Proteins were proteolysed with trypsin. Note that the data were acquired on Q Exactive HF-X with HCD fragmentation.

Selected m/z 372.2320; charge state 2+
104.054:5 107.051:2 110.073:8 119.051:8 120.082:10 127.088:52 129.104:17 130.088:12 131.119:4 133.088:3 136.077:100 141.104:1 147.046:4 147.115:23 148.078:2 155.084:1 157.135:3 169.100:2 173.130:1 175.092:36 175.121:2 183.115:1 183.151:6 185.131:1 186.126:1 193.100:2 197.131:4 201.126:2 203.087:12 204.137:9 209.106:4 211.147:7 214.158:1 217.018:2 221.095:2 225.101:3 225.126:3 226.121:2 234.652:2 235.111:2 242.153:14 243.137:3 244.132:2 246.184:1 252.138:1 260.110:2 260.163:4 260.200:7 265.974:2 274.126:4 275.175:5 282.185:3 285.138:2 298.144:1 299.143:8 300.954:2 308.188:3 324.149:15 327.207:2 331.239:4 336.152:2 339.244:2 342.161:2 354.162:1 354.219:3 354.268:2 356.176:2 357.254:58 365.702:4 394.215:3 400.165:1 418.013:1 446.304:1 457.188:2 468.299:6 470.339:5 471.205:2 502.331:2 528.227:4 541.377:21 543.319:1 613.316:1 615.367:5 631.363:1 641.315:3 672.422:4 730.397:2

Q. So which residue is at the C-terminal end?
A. Lysine, K.

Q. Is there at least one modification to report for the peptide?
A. Modifications to report: none.

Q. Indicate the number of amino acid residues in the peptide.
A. 7 residues long.

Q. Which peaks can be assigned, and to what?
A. y1 = 147.115, y2 = 260.200, y3 = 357.254, y4 = 470.339, y5 = 541.377, y6 = 672.422, b2 = 203.087, b3 = 274.126, y1-18 = 129.104, y1-17 = 130.088, y3-18 = 339.244, a2 = 175.092, internal-AIP = 282.185, M immonium = 104.054

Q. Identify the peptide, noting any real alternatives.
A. AMAIPLK (prob. 0.99)

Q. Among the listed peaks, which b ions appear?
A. b2 and b3.

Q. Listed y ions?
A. y1, y2, y3, y4, y5 and y6.

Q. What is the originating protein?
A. DMT family transporter (KII88_06185, A0AB35FZY2, Leuconostoc gelidum), residues 227 to 233.

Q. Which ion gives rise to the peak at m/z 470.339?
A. m/z 470.339 is identified as y4, representing the last 4 residues (IPLK), charge 1+.